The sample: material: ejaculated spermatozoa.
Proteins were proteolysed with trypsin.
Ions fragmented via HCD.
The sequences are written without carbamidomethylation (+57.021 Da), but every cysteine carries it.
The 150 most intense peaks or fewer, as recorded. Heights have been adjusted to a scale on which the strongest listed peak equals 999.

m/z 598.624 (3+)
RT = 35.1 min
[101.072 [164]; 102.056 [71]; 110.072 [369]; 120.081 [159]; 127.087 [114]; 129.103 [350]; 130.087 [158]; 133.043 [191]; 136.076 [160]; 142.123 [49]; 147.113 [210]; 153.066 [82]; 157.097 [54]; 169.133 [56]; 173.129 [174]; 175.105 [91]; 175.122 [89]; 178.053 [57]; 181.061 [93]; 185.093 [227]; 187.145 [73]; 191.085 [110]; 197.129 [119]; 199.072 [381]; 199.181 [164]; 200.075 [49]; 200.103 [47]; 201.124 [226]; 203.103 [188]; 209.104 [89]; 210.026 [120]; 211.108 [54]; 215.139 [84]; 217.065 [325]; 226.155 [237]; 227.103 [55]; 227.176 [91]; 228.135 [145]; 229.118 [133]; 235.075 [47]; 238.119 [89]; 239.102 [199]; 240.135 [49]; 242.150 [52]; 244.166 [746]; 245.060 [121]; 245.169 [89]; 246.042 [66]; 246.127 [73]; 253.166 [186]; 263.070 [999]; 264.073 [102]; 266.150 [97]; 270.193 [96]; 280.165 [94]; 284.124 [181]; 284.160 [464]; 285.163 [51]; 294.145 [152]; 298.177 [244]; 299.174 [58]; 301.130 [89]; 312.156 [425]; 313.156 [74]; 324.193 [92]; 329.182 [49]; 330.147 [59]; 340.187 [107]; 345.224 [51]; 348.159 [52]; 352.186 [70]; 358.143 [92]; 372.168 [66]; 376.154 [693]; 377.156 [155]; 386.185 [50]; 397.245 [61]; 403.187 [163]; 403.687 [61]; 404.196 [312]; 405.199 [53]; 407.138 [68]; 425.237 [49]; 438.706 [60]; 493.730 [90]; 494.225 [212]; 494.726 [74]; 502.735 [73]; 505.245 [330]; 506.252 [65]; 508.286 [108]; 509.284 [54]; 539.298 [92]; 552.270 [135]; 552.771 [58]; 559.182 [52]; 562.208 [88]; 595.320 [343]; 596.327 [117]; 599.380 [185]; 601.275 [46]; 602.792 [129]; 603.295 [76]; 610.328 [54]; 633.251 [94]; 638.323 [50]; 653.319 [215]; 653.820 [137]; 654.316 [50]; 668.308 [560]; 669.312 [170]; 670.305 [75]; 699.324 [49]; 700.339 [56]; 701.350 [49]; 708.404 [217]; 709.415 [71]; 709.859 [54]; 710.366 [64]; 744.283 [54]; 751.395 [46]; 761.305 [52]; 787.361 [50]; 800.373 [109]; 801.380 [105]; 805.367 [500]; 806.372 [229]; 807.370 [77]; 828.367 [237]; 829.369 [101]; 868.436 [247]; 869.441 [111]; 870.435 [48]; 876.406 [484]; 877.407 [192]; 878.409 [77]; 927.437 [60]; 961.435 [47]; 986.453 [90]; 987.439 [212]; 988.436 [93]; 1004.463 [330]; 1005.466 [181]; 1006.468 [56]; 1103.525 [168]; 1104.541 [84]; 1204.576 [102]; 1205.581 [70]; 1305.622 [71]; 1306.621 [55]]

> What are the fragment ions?
y1 +K = 147.113, y2 +P = 244.166, y3 +C = 404.196, y4 +T = 505.245, y5 +Y = 668.308, y6 +H = 805.367, y6++ = 403.187, y7 +A = 876.406, y7++ = 438.706, y8 +Q = 1004.463, y8++ = 502.735, y9 +V = 1103.525, y9++ = 552.270, y10 +T = 1204.576, y10++ = 602.792, y11 +T = 1305.622, y11++ = 653.319, y12++ +L = 709.859, b2 +M[Oxidation]D = 263.070, b3 +L = 376.154, y1-H2O = 129.103, y1-NH3 = 130.087, y2-H2O = 226.155, y3-H2O = 386.185, y6-H2O = 787.361, y8-H2O = 986.453, y8-NH3 = 987.439, y8-H2O++ = 493.730, y8-NH3++ = 494.225, b2-CH4SO = 199.072, b2-H2O = 245.060, b3-CH4SO = 312.156, b3-H2O = 358.143, b4-CH4SO = 425.237, a2 = 235.075, a3 = 348.159, TV-CO internal = 173.129, TT-H2O internal = 185.093, LT-CO internal = 187.145, LT-H2O internal = 197.129, LL-CO internal = 199.181, QA internal = 200.103, TV internal = 201.124, TT internal = 203.103, AH internal = 209.104, LT internal = 215.139, LL internal = 227.176, VQ internal = 228.135, DL internal = 229.118, VQA internal = 299.174, HY internal = 301.130, TVQ internal = 329.182, AHY internal = 372.168, HYTC internal = 562.208, Q immonium = 101.072, H immonium = 110.072, C(cam) immonium = 133.043, Y immonium = 136.076, b2-CH4SO iso1 = 200.075, y2 iso1 = 245.169, b2 iso1 = 264.073, b3-CH4SO iso1 = 313.156, b3 iso1 = 377.156, y6++ iso1 = 403.687, y3 iso1 = 405.199, y8-NH3++ iso1 = 494.726, y4 iso1 = 506.252, y9++ iso1 = 552.771, y10++ iso1 = 603.295, y11++ iso1 = 653.820, y11++ iso2 = 654.316, y5 iso1 = 669.312, y12++ iso1 = 710.366, y6 iso1 = 806.372, y6 iso2 = 807.370, y7 iso1 = 877.407, y7 iso2 = 878.409, y8-NH3 iso1 = 988.436, y8 iso1 = 1005.466, y8 iso2 = 1006.468, y10 iso1 = 1205.581, y11 iso1 = 1306.621

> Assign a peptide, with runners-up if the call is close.
M[Oxidation]DLLTTVQAHYTCPK
Assignment confidence: 99%
Probable second peptide in the scan: LRPGDCEVCISYLGR, charge 3, m/z 598.96; its peaks: b2 = 270.193, y3 = 345.224, y4 = 508.286, b5 = 539.298, y5 = 595.320, b6 = 699.324, y6 = 708.404, b7 = 828.367, y7 = 868.436, b8 = 927.437